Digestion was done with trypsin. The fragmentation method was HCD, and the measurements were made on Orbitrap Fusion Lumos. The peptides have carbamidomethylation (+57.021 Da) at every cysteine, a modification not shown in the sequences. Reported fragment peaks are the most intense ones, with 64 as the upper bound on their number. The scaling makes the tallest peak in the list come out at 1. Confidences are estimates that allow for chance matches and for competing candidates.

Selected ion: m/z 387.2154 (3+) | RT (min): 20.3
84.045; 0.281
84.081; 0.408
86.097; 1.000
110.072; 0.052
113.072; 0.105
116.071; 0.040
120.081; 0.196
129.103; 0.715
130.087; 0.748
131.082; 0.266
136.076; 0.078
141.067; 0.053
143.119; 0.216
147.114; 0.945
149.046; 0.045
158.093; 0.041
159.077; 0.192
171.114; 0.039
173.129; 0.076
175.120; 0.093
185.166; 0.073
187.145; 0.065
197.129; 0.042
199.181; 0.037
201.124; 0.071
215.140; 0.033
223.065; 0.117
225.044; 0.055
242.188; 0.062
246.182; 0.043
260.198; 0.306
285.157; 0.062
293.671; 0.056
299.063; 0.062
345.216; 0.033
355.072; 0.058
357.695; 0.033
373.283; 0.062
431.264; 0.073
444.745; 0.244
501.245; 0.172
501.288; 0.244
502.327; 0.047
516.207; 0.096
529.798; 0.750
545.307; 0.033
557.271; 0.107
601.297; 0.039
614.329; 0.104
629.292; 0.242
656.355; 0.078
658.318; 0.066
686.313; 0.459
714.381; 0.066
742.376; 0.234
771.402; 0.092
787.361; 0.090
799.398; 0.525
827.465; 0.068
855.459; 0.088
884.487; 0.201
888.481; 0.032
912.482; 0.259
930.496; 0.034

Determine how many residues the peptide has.
Residues: 10.

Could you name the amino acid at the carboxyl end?
Lysine (K)

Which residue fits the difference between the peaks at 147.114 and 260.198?
gap=113.084; residue=leucine or isoleucine (L/I); residue mass=113.084

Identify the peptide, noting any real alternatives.
TGIDRDELLK, 0.99

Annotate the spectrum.
147.114 -> y1, 260.198 -> y2, 373.283 -> y3, 187.145 -> y3(2+), 502.327 -> y4, 888.481 -> y7, 444.745 -> y7(2+), 501.288 -> y8(2+), 529.798 -> y9(2+), 159.077 -> b2, 658.318 -> b6, 787.361 -> b7, 129.103 -> y1-18, 130.087 -> y1-17, 242.188 -> y2-18, 141.067 -> b2-18, 131.082 -> a2, 143.119 -> int(GI-28), 171.114 -> int(GI), 516.207 -> int(DRDE), 84.045 -> E-18 immonium, 84.081 -> K-17 immonium, 86.097 -> L/I immonium

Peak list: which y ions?
y1, y2, y3, y4, y7, y8 and y9.

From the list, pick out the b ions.
b2, b6 and b7.

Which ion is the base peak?
The peak at m/z 86.097 is the ion L/I immonium, which here means the immonium ion of leucine or isoleucine.

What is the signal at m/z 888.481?
mz=888.481; ion=y7; description=the last 7 residues (DRDELLK), charge 1+